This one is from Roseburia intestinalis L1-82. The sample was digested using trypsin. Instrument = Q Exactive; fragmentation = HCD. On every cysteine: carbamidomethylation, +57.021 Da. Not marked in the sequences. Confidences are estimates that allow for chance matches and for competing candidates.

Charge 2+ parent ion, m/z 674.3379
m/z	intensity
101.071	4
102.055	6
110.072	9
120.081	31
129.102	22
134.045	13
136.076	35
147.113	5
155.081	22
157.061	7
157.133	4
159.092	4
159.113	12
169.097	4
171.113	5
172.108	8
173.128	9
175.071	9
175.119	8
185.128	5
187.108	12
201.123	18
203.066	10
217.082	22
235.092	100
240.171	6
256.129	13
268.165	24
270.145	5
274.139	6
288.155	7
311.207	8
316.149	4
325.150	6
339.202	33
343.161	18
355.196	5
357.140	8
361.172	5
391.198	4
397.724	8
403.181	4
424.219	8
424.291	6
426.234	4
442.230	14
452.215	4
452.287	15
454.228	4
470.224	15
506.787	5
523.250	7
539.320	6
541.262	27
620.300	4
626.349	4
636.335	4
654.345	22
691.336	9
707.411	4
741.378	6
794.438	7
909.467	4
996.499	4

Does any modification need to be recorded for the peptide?
No, nothing to report.

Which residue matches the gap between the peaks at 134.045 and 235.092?
The spacing of 101.047 matches threonine (T), whose residue mass is 101.048.

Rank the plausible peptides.
SDPGLAISSVSVTD 99%

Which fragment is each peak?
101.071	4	unknown
102.055	6	unknown
110.072	9	unknown
120.081	31	unknown
129.102	22	unknown
134.045	13	y1
136.076	35	unknown
147.113	5	unknown
155.081	22	unknown
157.061	7	unknown
157.133	4	unknown
159.092	4	unknown
159.113	12	unknown
169.097	4	unknown
171.113	5	unknown
172.108	8	unknown
173.128	9	unknown
175.071	9	a2
175.119	8	unknown
185.128	5	unknown
187.108	12	unknown
201.123	18	unknown
203.066	10	b2
217.082	22	y2-18
235.092	100	y2
240.171	6	unknown
256.129	13	internal SSV-18
268.165	24	internal PGL
270.145	5	internal ISS-18
274.139	6	internal SSV
288.155	7	internal ISS
311.207	8	unknown
316.149	4	y3-18
325.150	6	unknown
339.202	33	internal PGLA
343.161	18	unknown
355.196	5	unknown
357.140	8	b4
361.172	5	internal SSVS
391.198	4	unknown
397.724	8	unknown
403.181	4	y4-18
424.219	8	unknown
424.291	6	unknown
426.234	4	unknown
442.230	14	a5
452.215	4	b5-18
452.287	15	internal PGLAI
454.228	4	unknown
470.224	15	b5
506.787	5	unknown
523.250	7	b6-18
539.320	6	internal PGLAIS
541.262	27	b6
620.300	4	unknown
626.349	4	a7
636.335	4	b7-18
654.345	22	b7
691.336	9	unknown
707.411	4	unknown
741.378	6	b8
794.438	7	unknown
909.467	4	b10-18
996.499	4	b11-18

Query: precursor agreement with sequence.
By calculation the m/z is 674.3355, which means an error of +3.5 ppm.

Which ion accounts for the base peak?
m/z 235.092, ion y2, the last 2 residues (TD), charge 1+.